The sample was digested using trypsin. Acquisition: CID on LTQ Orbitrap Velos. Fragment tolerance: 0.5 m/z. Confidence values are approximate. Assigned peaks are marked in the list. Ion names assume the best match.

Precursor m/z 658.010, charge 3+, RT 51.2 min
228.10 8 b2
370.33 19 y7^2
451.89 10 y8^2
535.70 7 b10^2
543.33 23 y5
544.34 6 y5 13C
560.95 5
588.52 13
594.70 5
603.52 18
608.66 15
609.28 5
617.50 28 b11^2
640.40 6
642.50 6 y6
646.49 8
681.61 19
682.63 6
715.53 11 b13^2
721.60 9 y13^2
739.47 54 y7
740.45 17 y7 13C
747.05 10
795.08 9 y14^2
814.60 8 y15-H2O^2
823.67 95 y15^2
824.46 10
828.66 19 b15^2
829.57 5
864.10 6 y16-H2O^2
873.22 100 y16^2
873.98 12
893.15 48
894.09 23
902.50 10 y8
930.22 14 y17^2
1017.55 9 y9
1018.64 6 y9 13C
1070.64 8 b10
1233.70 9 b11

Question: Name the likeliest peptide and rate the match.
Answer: LNVGFTHSVDYPVPEGIK, 99%